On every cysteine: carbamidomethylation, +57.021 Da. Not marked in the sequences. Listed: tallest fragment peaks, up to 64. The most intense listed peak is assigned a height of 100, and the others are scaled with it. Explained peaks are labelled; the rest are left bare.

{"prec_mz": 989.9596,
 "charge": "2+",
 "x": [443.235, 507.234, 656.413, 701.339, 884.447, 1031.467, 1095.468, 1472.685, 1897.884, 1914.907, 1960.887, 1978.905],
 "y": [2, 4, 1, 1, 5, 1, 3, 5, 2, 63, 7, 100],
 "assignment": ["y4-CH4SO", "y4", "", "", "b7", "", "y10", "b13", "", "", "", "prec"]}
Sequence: LQRELEDATETADAM[Oxidation]NR, probability 0.60; or another sequence or form, probability 0.40
Precursor neutral mass: 1977.905 Da

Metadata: In terms of species, the sample is from Homo sapiens. Protein digestion was performed with trypsin. Which instrument? Q Exactive. Processing: isotope clusters collapsed and converted to charge 1; other peaks left as measured.